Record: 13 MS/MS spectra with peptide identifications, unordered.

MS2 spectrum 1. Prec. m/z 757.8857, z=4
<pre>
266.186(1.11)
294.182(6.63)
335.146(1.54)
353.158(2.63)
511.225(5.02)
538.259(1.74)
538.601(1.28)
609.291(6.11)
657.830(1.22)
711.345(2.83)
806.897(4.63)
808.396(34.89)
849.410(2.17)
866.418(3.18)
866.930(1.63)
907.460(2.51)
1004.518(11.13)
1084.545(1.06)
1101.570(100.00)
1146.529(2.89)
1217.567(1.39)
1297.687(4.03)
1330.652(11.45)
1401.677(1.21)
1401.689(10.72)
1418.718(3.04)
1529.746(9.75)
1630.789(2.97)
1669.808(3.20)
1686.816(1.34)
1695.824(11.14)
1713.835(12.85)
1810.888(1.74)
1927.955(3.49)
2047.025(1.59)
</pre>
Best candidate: SQHGTPTTQHAALAQTTPVPPVPTGGSFSR (almost certain, 99%)
Labelled peaks:
<pre>
266.186(1.11) [?]
294.182(6.63) [internal PVP]
335.146(1.54) [b3-18]
353.158(2.63) [b3]
511.225(5.02) [b5]
538.259(1.74) [?]
538.601(1.28) [?]
609.291(6.11) [b12(2+)]
657.830(1.22) [?]
711.345(2.83) [y7]
806.897(4.63) [b16-18(2+)]
808.396(34.89) [y8]
849.410(2.17) [?]
866.418(3.18) [b17(2+)]
866.930(1.63) [?]
907.460(2.51) [y9]
1004.518(11.13) [y10]
1084.545(1.06) [y11-17]
1101.570(100.00) [y11]
1146.529(2.89) [b11]
1217.567(1.39) [b12]
1297.687(4.03) [y13]
1330.652(11.45) [b13]
1401.677(1.21) [?]
1401.689(10.72) [b14]
1418.718(3.04) [b29-18(2+)]
1529.746(9.75) [b15]
1630.789(2.97) [b16]
1669.808(3.20) [?]
1686.816(1.34) [?]
1695.824(11.14) [?]
1713.835(12.85) [b17-18]
1810.888(1.74) [b18-18]
1927.955(3.49) [b19]
2047.025(1.59) [?]
</pre>

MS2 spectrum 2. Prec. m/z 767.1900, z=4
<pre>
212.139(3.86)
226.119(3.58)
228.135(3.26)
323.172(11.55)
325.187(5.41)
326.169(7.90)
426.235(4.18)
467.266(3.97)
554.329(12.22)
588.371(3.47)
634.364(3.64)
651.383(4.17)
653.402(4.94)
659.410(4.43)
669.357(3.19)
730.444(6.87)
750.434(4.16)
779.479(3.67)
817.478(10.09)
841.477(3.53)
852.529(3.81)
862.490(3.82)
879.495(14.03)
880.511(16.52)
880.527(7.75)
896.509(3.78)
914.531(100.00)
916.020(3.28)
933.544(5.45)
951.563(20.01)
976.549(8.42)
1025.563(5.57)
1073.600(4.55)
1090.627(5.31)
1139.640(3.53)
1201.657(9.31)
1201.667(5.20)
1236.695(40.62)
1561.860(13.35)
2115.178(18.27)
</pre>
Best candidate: ATKPAALNLAPINTKPVEPPQPSAALQSLK (highly likely, 90%)
Labelled peaks:
<pre>
212.139(3.86) [?]
226.119(3.58) [internal PQ]
228.135(3.26) [internal LN]
323.172(11.55) [internal PPQ]
325.187(5.41) [internal PIN]
326.169(7.90) [internal PVE]
426.235(4.18) [internal PINT]
467.266(3.97) [?]
554.329(12.22) [internal PINTK]
588.371(3.47) [y5]
634.364(3.64) [?]
651.383(4.17) [internal PINTKP]
653.402(4.94) [b7]
659.410(4.43) [y6]
669.357(3.19) [?]
730.444(6.87) [y7]
750.434(4.16) [b22(3+)]
779.479(3.67) [?]
817.478(10.09) [y8]
841.477(3.53) [?]
852.529(3.81) [a9]
862.490(3.82) [?]
879.495(14.03) [?]
880.511(16.52) [?]
880.527(7.75) [b9]
896.509(3.78) [?]
914.531(100.00) [y9]
916.020(3.28) [?]
933.544(5.45) [b10-18]
951.563(20.01) [b10]
976.549(8.42) [?]
1025.563(5.57) [y10-17]
1073.600(4.55) [?]
1090.627(5.31) [?]
1139.640(3.53) [y11]
1201.657(9.31) [?]
1201.667(5.20) [?]
1236.695(40.62) [y12]
1561.860(13.35) [y15]
2115.178(18.27) [y20]
</pre>

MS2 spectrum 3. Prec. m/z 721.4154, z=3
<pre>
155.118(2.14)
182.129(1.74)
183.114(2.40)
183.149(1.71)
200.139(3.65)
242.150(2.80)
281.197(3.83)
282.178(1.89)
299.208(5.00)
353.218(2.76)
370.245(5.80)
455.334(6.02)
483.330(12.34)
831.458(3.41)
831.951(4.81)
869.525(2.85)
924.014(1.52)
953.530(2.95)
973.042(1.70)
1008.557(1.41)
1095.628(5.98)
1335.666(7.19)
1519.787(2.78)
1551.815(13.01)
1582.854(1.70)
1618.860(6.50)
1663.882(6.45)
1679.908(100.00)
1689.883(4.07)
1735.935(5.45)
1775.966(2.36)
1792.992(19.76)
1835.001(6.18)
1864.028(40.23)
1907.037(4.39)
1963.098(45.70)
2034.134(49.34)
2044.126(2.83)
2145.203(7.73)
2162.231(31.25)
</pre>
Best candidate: KAVAIPSISAEPERRPDVVK (highly likely, 90%)
From protein: Peptidase M20 dimerisation domain-containing protein (BJF96_g7025, A0A2J8DQE1)
Labelled peaks:
<pre>
155.118(2.14) [?]
182.129(1.74) [b2-18]
183.114(2.40) [b2-17]
183.149(1.71) [?]
200.139(3.65) [b2]
242.150(2.80) [internal AVA]
281.197(3.83) [b3-18]
282.178(1.89) [b3-17]
299.208(5.00) [b3]
353.218(2.76) [b4-17]
370.245(5.80) [b4]
455.334(6.02) [a5]
483.330(12.34) [b5]
831.458(3.41) [y15-18(2+)]
831.951(4.81) [y15-17(2+)]
869.525(2.85) [y7]
924.014(1.52) [?]
953.530(2.95) [?]
973.042(1.70) [y18-18(2+)]
1008.557(1.41) [b19(2+)]
1095.628(5.98) [y9]
1335.666(7.19) [?]
1519.787(2.78) [?]
1551.815(13.01) [?]
1582.854(1.70) [y14]
1618.860(6.50) [?]
1663.882(6.45) [?]
1679.908(100.00) [y15]
1689.883(4.07) [?]
1735.935(5.45) [?]
1775.966(2.36) [y16-17]
1792.992(19.76) [y16]
1835.001(6.18) [?]
1864.028(40.23) [y17]
1907.037(4.39) [?]
1963.098(45.70) [y18]
2034.134(49.34) [y19]
2044.126(2.83) [?]
2145.203(7.73) [?]
2162.231(31.25) [parent]
</pre>

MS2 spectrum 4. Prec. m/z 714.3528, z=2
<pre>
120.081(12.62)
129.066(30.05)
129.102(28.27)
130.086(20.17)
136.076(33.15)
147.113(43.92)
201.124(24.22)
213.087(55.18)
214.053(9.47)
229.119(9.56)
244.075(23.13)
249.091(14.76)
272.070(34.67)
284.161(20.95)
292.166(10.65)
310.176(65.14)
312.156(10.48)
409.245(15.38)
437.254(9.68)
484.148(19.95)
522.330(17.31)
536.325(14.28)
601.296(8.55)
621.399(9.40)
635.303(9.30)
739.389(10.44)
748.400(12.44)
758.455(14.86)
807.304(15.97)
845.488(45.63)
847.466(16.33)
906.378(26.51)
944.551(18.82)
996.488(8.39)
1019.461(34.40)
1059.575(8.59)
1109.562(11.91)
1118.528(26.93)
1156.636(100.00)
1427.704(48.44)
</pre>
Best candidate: (pyro)-QC(cam)PDVSHVLVYK (almost certain, 99%)
From protein: Acetyl-coenzyme A synthetase (BJF96_g449, A0A444S1H1)
Labelled peaks:
<pre>
120.081(12.62) [?]
129.066(30.05) [?]
129.102(28.27) [y1-18]
130.086(20.17) [y1-17]
136.076(33.15) [Imm-Y]
147.113(43.92) [y1]
201.124(24.22) [?]
213.087(55.18) [internal PD]
214.053(9.47) [?]
229.119(9.56) [?]
244.075(23.13) [a2]
249.091(14.76) [?]
272.070(34.67) [b2]
284.161(20.95) [?]
292.166(10.65) [y2-18]
310.176(65.14) [y2]
312.156(10.48) [internal PDV]
409.245(15.38) [y3]
437.254(9.68) [internal SHVL]
484.148(19.95) [b4]
522.330(17.31) [y4]
536.325(14.28) [?]
601.296(8.55) [?]
621.399(9.40) [y5]
635.303(9.30) [?]
739.389(10.44) [?]
748.400(12.44) [?]
758.455(14.86) [y6]
807.304(15.97) [b7]
845.488(45.63) [y7]
847.466(16.33) [?]
906.378(26.51) [b8]
944.551(18.82) [y8]
996.488(8.39) [?]
1019.461(34.40) [b9]
1059.575(8.59) [y9]
1109.562(11.91) [?]
1118.528(26.93) [b10]
1156.636(100.00) [y10]
1427.704(48.44) [parent]
</pre>

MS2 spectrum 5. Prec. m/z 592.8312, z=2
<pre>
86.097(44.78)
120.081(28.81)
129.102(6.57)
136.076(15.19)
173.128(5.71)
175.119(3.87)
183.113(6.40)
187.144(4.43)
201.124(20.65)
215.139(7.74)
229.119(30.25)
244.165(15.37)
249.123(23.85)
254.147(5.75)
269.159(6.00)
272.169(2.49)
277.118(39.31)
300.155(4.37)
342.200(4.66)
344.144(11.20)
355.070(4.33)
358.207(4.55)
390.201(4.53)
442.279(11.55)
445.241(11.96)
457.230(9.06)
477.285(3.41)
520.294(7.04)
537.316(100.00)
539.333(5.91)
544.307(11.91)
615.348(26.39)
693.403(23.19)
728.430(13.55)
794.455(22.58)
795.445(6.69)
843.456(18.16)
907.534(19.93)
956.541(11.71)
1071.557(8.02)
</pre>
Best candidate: IDLDLAVSNPK (almost certain, 99%)
Labelled peaks:
<pre>
86.097(44.78) [Imm-L/I]
120.081(28.81) [?]
129.102(6.57) [y1-18]
136.076(15.19) [?]
173.128(5.71) [?]
175.119(3.87) [?]
183.113(6.40) [?]
187.144(4.43) [?]
201.124(20.65) [a2]
215.139(7.74) [?]
229.119(30.25) [b2]
244.165(15.37) [y2]
249.123(23.85) [?]
254.147(5.75) [?]
269.159(6.00) [?]
272.169(2.49) [?]
277.118(39.31) [?]
300.155(4.37) [internal DLA]
342.200(4.66) [b3]
344.144(11.20) [internal DLD]
355.070(4.33) [?]
358.207(4.55) [y3]
390.201(4.53) [?]
442.279(11.55) [?]
445.241(11.96) [y4]
457.230(9.06) [b4]
477.285(3.41) [?]
520.294(7.04) [?]
537.316(100.00) [?]
539.333(5.91) [?]
544.307(11.91) [y5]
615.348(26.39) [y6]
693.403(23.19) [?]
728.430(13.55) [y7]
794.455(22.58) [?]
795.445(6.69) [?]
843.456(18.16) [y8]
907.534(19.93) [?]
956.541(11.71) [y9]
1071.557(8.02) [y10]
</pre>

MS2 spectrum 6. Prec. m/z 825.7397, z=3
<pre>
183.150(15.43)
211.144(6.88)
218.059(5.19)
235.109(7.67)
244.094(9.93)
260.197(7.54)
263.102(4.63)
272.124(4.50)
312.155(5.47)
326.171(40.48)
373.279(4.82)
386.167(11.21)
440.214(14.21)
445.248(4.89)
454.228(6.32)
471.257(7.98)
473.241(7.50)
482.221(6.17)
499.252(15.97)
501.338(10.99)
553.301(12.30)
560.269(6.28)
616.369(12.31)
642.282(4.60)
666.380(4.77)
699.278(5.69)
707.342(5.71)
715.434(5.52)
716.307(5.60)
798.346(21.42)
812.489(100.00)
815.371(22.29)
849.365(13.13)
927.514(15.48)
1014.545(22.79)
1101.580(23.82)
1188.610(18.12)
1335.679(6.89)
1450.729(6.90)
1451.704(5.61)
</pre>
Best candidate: AAENIGC(cam)VPIDFSSSDPVDQIIK (almost certain, 99%)
Labelled peaks:
<pre>
183.150(15.43) [internal PI-28]
211.144(6.88) [internal PI]
218.059(5.19) [internal GC(cam)]
235.109(7.67) [internal FS]
244.094(9.93) [internal EN]
260.197(7.54) [y2]
263.102(4.63) [internal DF]
272.124(4.50) [b3]
312.155(5.47) [internal DPV]
326.171(40.48) [internal PID]
373.279(4.82) [y3]
386.167(11.21) [b4]
440.214(14.21) [internal PVDQ]
445.248(4.89) [?]
454.228(6.32) [?]
471.257(7.98) [a5]
473.241(7.50) [internal PIDF]
482.221(6.17) [b5-17]
499.252(15.97) [b5]
501.338(10.99) [y4]
553.301(12.30) [internal PVDQI]
560.269(6.28) [internal PIDFS]
616.369(12.31) [y5]
642.282(4.60) [?]
666.380(4.77) [internal PVDQII]
699.278(5.69) [b7-17]
707.342(5.71) [?]
715.434(5.52) [y6]
716.307(5.60) [b7]
798.346(21.42) [b8-17]
812.489(100.00) [y7]
815.371(22.29) [b8]
849.365(13.13) [?]
927.514(15.48) [y8]
1014.545(22.79) [y9]
1101.580(23.82) [y10]
1188.610(18.12) [y11]
1335.679(6.89) [y12]
1450.729(6.90) [?]
1451.704(5.61) [?]
</pre>

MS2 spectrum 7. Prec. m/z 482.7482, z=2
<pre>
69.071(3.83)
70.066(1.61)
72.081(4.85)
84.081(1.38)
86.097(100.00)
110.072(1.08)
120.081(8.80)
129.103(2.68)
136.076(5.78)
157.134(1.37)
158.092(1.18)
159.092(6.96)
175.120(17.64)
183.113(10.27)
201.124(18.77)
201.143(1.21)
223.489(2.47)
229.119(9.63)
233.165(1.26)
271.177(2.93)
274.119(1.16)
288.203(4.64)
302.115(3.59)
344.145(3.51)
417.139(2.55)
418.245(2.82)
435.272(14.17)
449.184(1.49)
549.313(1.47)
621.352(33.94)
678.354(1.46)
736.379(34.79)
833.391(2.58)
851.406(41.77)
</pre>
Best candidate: IDDWFLR (almost certain, 99%)
Labelled peaks:
<pre>
69.071(3.83) [?]
70.066(1.61) [?]
72.081(4.85) [?]
84.081(1.38) [?]
86.097(100.00) [Imm-L/I]
110.072(1.08) [?]
120.081(8.80) [Imm-F]
129.103(2.68) [?]
136.076(5.78) [?]
157.134(1.37) [?]
158.092(1.18) [y1-17]
159.092(6.96) [Imm-W]
175.120(17.64) [y1]
183.113(10.27) [?]
201.124(18.77) [a2]
201.143(1.21) [?]
223.489(2.47) [?]
229.119(9.63) [b2]
233.165(1.26) [?]
271.177(2.93) [y2-17]
274.119(1.16) [internal DW-28]
288.203(4.64) [y2]
302.115(3.59) [internal DW]
344.145(3.51) [b3]
417.139(2.55) [internal DDW]
418.245(2.82) [y3-17]
435.272(14.17) [y3]
449.184(1.49) [internal DWF]
549.313(1.47) [?]
621.352(33.94) [y4]
678.354(1.46) [?]
736.379(34.79) [y5]
833.391(2.58) [y6-18]
851.406(41.77) [y6]
</pre>

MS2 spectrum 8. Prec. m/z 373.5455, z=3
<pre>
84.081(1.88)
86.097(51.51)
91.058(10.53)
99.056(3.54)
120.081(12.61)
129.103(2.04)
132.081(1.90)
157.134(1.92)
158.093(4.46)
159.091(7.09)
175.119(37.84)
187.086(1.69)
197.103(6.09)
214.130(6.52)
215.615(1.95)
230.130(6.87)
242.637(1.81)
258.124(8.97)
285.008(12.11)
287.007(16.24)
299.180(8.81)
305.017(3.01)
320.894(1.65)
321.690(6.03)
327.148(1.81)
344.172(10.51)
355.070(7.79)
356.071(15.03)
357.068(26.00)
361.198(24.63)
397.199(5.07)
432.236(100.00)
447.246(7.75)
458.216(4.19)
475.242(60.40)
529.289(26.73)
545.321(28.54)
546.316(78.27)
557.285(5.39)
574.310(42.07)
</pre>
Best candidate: GRFNVLAWR (almost certain, 99%)
From protein: Peptidase M20 dimerisation domain-containing protein (BJF96_g6454, A0A2J8EVH5)
Labelled peaks:
<pre>
84.081(1.88) [?]
86.097(51.51) [Imm-L/I]
91.058(10.53) [?]
99.056(3.54) [b2-17(2+)]
120.081(12.61) [Imm-F]
129.103(2.04) [?]
132.081(1.90) [?]
157.134(1.92) [?]
158.093(4.46) [y1-17]
159.091(7.09) [Imm-W]
175.119(37.84) [y1]
187.086(1.69) [?]
197.103(6.09) [b2-17]
214.130(6.52) [b2]
215.615(1.95) [?]
230.130(6.87) [internal AW-28]
242.637(1.81) [?]
258.124(8.97) [internal AW]
285.008(12.11) [?]
287.007(16.24) [?]
299.180(8.81) [?]
305.017(3.01) [?]
320.894(1.65) [?]
321.690(6.03) [?]
327.148(1.81) [?]
344.172(10.51) [b3-17]
355.070(7.79) [?]
356.071(15.03) [?]
357.068(26.00) [?]
361.198(24.63) [b3]
397.199(5.07) [?]
432.236(100.00) [y3]
447.246(7.75) [a4]
458.216(4.19) [b4-17]
475.242(60.40) [b4]
529.289(26.73) [?]
545.321(28.54) [y4]
546.316(78.27) [a5]
557.285(5.39) [b5-17]
574.310(42.07) [b5]
</pre>

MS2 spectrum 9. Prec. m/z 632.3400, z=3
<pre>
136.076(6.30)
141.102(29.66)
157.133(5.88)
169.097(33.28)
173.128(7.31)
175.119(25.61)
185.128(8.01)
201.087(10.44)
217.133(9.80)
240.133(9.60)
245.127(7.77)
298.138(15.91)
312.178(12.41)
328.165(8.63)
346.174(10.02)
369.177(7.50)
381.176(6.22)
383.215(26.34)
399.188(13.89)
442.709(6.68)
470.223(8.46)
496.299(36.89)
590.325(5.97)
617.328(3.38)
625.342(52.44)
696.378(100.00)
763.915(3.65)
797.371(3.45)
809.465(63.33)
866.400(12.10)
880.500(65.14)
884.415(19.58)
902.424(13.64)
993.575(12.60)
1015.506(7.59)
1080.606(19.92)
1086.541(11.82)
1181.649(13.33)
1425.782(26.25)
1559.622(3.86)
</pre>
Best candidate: APAETPFTSLALAELAHR (almost certain, 99%)
Labelled peaks:
<pre>
136.076(6.30) [?]
141.102(29.66) [a2]
157.133(5.88) [internal LA-28]
169.097(33.28) [b2]
173.128(7.31) [?]
175.119(25.61) [y1]
185.128(8.01) [internal LA]
201.087(10.44) [internal AE]
217.133(9.80) [internal PF-28]
240.133(9.60) [b3]
245.127(7.77) [internal PF]
298.138(15.91) [internal PAE]
312.178(12.41) [y2]
328.165(8.63) [internal TPF-18]
346.174(10.02) [internal TPF]
369.177(7.50) [b4]
381.176(6.22) [?]
383.215(26.34) [y3]
399.188(13.89) [internal PAET]
442.709(6.68) [?]
470.223(8.46) [b5]
496.299(36.89) [y4]
590.325(5.97) [?]
617.328(3.38) [internal PFTSLA]
625.342(52.44) [y5]
696.378(100.00) [y6]
763.915(3.65) [y14(2+)]
797.371(3.45) [b8-18]
809.465(63.33) [y7]
866.400(12.10) [?]
880.500(65.14) [y8]
884.415(19.58) [b9-18]
902.424(13.64) [b9]
993.575(12.60) [y9]
1015.506(7.59) [b10]
1080.606(19.92) [y10]
1086.541(11.82) [b11]
1181.649(13.33) [y11]
1425.782(26.25) [y13]
1559.622(3.86) [?]
</pre>

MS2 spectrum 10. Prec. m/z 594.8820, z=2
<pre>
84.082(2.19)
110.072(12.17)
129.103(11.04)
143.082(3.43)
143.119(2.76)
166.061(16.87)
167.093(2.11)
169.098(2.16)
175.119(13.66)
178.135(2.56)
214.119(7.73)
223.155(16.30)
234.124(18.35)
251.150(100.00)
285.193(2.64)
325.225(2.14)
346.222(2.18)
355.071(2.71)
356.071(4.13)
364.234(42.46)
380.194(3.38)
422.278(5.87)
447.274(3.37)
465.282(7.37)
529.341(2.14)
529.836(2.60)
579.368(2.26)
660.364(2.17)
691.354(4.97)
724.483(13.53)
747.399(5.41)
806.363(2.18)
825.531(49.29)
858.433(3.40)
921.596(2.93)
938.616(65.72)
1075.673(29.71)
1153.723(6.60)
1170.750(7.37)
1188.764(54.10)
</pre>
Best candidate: LHLTKPPVKR (almost certain, 99%)
From protein: DUF6699 domain-containing protein (BJF96_g31, A0A2J8EHD7)
Labelled peaks:
<pre>
84.082(2.19) [Imm-K-17]
110.072(12.17) [Imm-H]
129.103(11.04) [?]
143.082(3.43) [?]
143.119(2.76) [?]
166.061(16.87) [?]
167.093(2.11) [?]
169.098(2.16) [?]
175.119(13.66) [y1]
178.135(2.56) [?]
214.119(7.73) [?]
223.155(16.30) [a2]
234.124(18.35) [?]
251.150(100.00) [b2]
285.193(2.64) [?]
325.225(2.14) [internal PVK]
346.222(2.18) [b3-18]
355.071(2.71) [?]
356.071(4.13) [?]
364.234(42.46) [b3]
380.194(3.38) [?]
422.278(5.87) [internal KPPV]
447.274(3.37) [b4-18]
465.282(7.37) [b4]
529.341(2.14) [y9-18(2+)]
529.836(2.60) [?]
579.368(2.26) [?]
660.364(2.17) [?]
691.354(4.97) [?]
724.483(13.53) [y6]
747.399(5.41) [?]
806.363(2.18) [?]
825.531(49.29) [y7]
858.433(3.40) [?]
921.596(2.93) [y8-17]
938.616(65.72) [y8]
1075.673(29.71) [y9]
1153.723(6.60) [?]
1170.750(7.37) [?]
1188.764(54.10) [parent]
</pre>

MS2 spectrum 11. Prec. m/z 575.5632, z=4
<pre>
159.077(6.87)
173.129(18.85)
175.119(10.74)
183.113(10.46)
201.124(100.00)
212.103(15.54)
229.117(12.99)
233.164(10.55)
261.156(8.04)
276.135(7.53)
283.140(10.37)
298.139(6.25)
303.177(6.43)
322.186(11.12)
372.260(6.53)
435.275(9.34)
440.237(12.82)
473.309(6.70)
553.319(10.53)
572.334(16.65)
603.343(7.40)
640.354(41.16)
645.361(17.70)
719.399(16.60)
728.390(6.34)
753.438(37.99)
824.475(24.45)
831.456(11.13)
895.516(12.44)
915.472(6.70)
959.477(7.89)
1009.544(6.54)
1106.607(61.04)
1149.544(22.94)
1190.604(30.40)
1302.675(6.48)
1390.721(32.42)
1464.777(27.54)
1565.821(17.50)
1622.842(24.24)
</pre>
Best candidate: GAVSLLAHAANTSPNAALSLHQR (highly likely, 90%)
Labelled peaks:
<pre>
159.077(6.87) [?]
173.129(18.85) [?]
175.119(10.74) [y1]
183.113(10.46) [?]
201.124(100.00) [?]
212.103(15.54) [?]
229.117(12.99) [?]
233.164(10.55) [?]
261.156(8.04) [?]
276.135(7.53) [?]
283.140(10.37) [internal PNA]
298.139(6.25) [?]
303.177(6.43) [y2]
322.186(11.12) [internal LAH]
372.260(6.53) [?]
435.275(9.34) [internal LLAH]
440.237(12.82) [y3]
473.309(6.70) [?]
553.319(10.53) [y4]
572.334(16.65) [?]
603.343(7.40) [?]
640.354(41.16) [y5]
645.361(17.70) [?]
719.399(16.60) [?]
728.390(6.34) [?]
753.438(37.99) [y6]
824.475(24.45) [y7]
831.456(11.13) [?]
895.516(12.44) [y8]
915.472(6.70) [?]
959.477(7.89) [?]
1009.544(6.54) [y9]
1106.607(61.04) [b12]
1149.544(22.94) [?]
1190.604(30.40) [?]
1302.675(6.48) [?]
1390.721(32.42) [y13-18]
1464.777(27.54) [?]
1565.821(17.50) [?]
1622.842(24.24) [?]
</pre>

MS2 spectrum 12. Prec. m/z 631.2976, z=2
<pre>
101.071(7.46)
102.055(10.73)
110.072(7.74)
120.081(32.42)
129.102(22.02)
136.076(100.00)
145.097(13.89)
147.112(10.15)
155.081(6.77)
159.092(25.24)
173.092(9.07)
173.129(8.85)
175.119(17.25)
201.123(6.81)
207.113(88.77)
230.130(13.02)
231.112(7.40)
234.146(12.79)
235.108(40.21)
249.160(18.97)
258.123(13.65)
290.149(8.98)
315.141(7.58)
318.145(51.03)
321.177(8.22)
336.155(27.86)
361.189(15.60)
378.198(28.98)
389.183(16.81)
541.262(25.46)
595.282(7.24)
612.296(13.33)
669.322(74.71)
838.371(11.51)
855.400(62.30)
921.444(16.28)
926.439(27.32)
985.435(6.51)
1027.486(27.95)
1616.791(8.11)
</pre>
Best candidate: AYTAWGAYGSSK (almost certain, 99%)
From protein: Ketoreductase domain-containing protein (BJF96_g5310, A0A2J8F3N8)
Labelled peaks:
<pre>
101.071(7.46) [?]
102.055(10.73) [?]
110.072(7.74) [?]
120.081(32.42) [?]
129.102(22.02) [y1-18]
136.076(100.00) [Imm-Y]
145.097(13.89) [internal TA-28]
147.112(10.15) [y1]
155.081(6.77) [internal TA-18]
159.092(25.24) [Imm-W]
173.092(9.07) [internal TA]
173.129(8.85) [?]
175.119(17.25) [?]
201.123(6.81) [?]
207.113(88.77) [a2]
230.130(13.02) [internal AW-28]
231.112(7.40) [?]
234.146(12.79) [y2]
235.108(40.21) [b2]
249.160(18.97) [?]
258.123(13.65) [internal AW]
290.149(8.98) [?]
315.141(7.58) [?]
318.145(51.03) [b3-18]
321.177(8.22) [y3]
336.155(27.86) [b3]
361.189(15.60) [?]
378.198(28.98) [y4]
389.183(16.81) [b4-18]
541.262(25.46) [y5]
595.282(7.24) [?]
612.296(13.33) [y6]
669.322(74.71) [y7]
838.371(11.51) [y8-17]
855.400(62.30) [y8]
921.444(16.28) [?]
926.439(27.32) [y9]
985.435(6.51) [?]
1027.486(27.95) [y10]
1616.791(8.11) [?]
</pre>

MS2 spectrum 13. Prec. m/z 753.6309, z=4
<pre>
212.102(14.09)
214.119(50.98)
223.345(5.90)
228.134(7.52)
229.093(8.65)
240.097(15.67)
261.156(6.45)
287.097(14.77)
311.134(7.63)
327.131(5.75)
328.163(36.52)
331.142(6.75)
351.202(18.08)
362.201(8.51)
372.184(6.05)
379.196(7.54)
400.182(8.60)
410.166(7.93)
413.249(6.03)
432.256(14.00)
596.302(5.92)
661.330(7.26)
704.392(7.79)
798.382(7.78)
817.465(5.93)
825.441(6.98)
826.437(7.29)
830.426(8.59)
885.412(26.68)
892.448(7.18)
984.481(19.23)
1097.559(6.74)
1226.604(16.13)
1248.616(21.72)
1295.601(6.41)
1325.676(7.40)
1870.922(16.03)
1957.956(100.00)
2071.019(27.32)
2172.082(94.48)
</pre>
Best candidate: VNNLGDNITISSSADGKVEIVSHNDLSGR (almost certain, 99%)
From protein: 60S ribosomal protein L22 (BJF96_g2677, A0A2J8CB22)
Labelled peaks:
<pre>
212.102(14.09) [?]
214.119(50.98) [b2]
223.345(5.90) [?]
228.134(7.52) [internal NL]
229.093(8.65) [internal NN]
240.097(15.67) [?]
261.156(6.45) [?]
287.097(14.77) [internal GDN]
311.134(7.63) [b3-17]
327.131(5.75) [?]
328.163(36.52) [b3]
331.142(6.75) [?]
351.202(18.08) [?]
362.201(8.51) [?]
372.184(6.05) [internal ADGK]
379.196(7.54) [?]
400.182(8.60) [internal NLGD]
410.166(7.93) [?]
413.249(6.03) [?]
432.256(14.00) [y4]
596.302(5.92) [?]
661.330(7.26) [y6]
704.392(7.79) [?]
798.382(7.78) [y7]
817.465(5.93) [?]
825.441(6.98) [?]
826.437(7.29) [?]
830.426(8.59) [?]
885.412(26.68) [y8]
892.448(7.18) [y17(2+)]
984.481(19.23) [y9]
1097.559(6.74) [y10]
1226.604(16.13) [y11]
1248.616(21.72) [y24-18(2+)]
1295.601(6.41) [?]
1325.676(7.40) [y12]
1870.922(16.03) [y18]
1957.956(100.00) [y19]
2071.019(27.32) [y20]
2172.082(94.48) [y21]
</pre>

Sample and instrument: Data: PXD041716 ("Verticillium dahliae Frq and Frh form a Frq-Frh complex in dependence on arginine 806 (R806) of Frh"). The sample material stems from Verticillium dahliae JR2. Digestion enzyme: trypsin. Acquired on Q Exactive HF. Where isotope peaks gave a fragment's charge, it was converted to its singly charged m/z.